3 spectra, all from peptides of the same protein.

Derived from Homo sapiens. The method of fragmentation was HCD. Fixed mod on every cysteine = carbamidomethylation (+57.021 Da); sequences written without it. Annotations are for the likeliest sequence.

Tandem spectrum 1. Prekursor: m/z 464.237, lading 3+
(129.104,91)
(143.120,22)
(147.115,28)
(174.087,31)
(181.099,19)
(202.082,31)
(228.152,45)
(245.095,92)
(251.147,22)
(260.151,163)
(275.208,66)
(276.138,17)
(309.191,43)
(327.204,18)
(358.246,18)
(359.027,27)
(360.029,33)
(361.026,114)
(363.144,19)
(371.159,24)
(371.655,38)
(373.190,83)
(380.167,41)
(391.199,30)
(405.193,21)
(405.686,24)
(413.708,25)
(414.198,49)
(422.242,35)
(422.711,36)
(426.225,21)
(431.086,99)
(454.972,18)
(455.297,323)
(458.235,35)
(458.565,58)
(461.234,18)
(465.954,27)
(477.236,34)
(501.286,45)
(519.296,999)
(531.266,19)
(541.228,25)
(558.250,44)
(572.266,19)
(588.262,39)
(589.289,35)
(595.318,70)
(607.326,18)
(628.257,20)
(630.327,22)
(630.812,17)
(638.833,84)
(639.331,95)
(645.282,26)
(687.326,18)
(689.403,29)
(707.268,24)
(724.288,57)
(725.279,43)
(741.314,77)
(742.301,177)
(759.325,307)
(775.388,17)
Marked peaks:
y1 147.115
y2 275.208
y3 422.242
y4 519.296
y4++ 260.151
y6 689.403
y9++ 531.266
y10++ 595.318
y11++ 638.833
y11+++ 426.225
b2 202.082
b5 588.262
b7 759.325
b7++ 380.167
y3-CH4SO 358.246
y4-CH4SO 455.297
y4-H2O 501.286
y4-CH4SO++ 228.152
b7-H2O 741.314
b7-NH3 742.301
b7-H2O++ 371.159
b7-NH3++ 371.655
a2 174.087
p-H2O+++ 458.235
p-NH3+++ 458.565
internal PM(+15.99) 245.095
internal M(+15.99)K 276.138
internal PM(+15.99)K 373.190
internal ENGI 414.198
y11++ isotope 639.331
Likeliest peptide: NSKEENGIPM(+15.99)KK, probability 99%

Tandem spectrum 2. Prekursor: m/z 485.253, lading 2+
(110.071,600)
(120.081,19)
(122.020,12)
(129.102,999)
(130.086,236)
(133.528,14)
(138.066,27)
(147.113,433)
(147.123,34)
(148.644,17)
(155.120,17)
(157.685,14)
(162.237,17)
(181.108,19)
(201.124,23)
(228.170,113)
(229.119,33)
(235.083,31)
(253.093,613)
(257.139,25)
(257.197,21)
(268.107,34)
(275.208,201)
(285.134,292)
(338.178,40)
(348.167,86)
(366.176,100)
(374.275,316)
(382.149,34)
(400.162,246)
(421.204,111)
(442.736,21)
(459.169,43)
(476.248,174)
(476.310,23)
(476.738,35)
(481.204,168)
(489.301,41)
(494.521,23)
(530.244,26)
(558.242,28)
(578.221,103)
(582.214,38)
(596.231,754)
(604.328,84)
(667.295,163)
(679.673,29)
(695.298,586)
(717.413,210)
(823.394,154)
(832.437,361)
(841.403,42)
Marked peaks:
y1 147.113
y2 275.208
y3 374.275
y4 489.301
y5 604.328
y6 717.413
y7 832.437
b2 253.093
b3 366.176
b4 481.204
b5 596.231
b6 695.298
b7 823.394
y1-H2O 129.102
y1-NH3 130.086
y2-H2O 257.197
b2-H2O 235.083
b3-H2O 348.167
b5-H2O 578.221
a3 338.178
p-H2O++ 476.248
p-NH3++ 476.738
internal DI-CO 201.124
internal VK 228.170
internal DI 229.119
internal DIDD 459.169
immonium H 110.071
Likeliest peptide: HDIDDVKK, probability 99%

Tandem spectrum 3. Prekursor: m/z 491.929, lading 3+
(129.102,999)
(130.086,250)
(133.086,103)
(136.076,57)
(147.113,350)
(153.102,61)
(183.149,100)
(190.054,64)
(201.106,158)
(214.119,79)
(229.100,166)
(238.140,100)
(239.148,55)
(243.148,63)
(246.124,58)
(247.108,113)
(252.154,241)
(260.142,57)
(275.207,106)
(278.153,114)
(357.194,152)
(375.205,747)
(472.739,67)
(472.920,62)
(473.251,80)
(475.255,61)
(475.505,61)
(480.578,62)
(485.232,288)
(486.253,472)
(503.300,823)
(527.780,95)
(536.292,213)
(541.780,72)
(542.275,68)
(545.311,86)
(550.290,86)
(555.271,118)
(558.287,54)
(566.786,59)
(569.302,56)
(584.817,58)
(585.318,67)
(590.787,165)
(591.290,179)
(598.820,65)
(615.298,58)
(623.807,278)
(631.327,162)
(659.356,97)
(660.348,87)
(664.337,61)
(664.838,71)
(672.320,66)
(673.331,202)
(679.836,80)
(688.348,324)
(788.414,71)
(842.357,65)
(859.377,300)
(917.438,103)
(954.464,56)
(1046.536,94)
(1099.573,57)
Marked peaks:
y1 147.113
y2 278.153
y3 375.205
y5 545.311
y6 659.356
y8 917.438
y10++ 566.786
y11++ 623.807
b10 1099.573
b10++ 550.290
b11++ 598.820
b12++ 664.337
y1-H2O 129.102
y1-NH3 130.086
y2-H2O 260.142
y3-H2O 357.194
y11-NH3++ 615.298
b9-NH3++ 485.232
b10-NH3++ 541.780
p-NH3+++ 486.253
b12++ isotope 664.838
Likeliest peptide: KVNSKEENGIPMK, probability 99%

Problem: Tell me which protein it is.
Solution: Inorganic pyrophosphatase 2, mitochondrial (PPA2, Q9H2U2).

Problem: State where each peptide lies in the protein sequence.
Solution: KVNSKEENGIPMK (69-81), NSKEENGIPMKK (71-82), HDIDDVKK (218-225).

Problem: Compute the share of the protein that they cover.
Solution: Covered: 22 of 334 residues = 7%.